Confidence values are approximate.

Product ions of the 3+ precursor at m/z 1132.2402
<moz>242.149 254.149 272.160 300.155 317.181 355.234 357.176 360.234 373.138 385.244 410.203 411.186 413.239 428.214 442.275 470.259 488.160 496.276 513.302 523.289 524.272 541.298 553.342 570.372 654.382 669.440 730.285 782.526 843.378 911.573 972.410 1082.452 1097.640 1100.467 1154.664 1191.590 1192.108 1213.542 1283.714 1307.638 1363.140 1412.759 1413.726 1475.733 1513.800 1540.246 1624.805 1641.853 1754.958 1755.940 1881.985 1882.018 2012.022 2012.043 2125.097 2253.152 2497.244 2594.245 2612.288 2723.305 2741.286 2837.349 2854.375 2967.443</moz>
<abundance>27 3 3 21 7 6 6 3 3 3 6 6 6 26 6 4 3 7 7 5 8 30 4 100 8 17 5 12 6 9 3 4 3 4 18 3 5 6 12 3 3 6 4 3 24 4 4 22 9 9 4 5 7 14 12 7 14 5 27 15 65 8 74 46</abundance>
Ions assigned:
360.234,y3 +RGK
570.372,y5 +PL
669.440,y6 +V
782.526,y7 +L
911.573,y8 +E
1097.640,y9 +W
1154.664,y10 +G
1283.714,y11 +E
1412.759,y12 +E
1513.800,y13 +T
1641.853,y14 +Q
1754.958,y15 +L
2012.043,y17 +EQ
2125.097,y18 +I
2253.152,y19 +Q
2497.244,y21 +DE
2612.288,y22 +D
2741.286,y23 +E
2854.375,y24 +L
2967.443,y25 +L
300.155,b3 +ADI
428.214,b4 +Q
541.298,b5 +L
654.382,b6 +L
1624.805,b28^2
553.342,y5-17
2594.245,y22-18
2723.305,y23-18
2837.349,y24-17
1475.733,y25-17^2
410.203,b4-18
411.186,b4-17
523.289,b5-18
524.272,b5-17
272.160,a3
513.302,a5
242.149,int IQ
355.234,int IQL
357.176,int DIQ
373.138,int DEQ
470.259,int DIQL
488.160,int DDEQ
Best match: ADIQLLEDDEQIEQLQTEEGWELVPLRGK
P(correct): 0.99
Could also be: none
Modifications: none; Chemical formula: C148H236N38O53; Error: +1.4 ppm; Intensity explained: 87%; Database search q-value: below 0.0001; Organism: Sordaria macrospora; Precursor neutral mass: 3393.699 Da; Stretches of unproven order: A1-I3, D9-E10, E13-Q14, P25-L26, R27-G28

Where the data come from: In terms of species, the sample is from Sordaria macrospora. Peptides were generated by digestion with trypsin.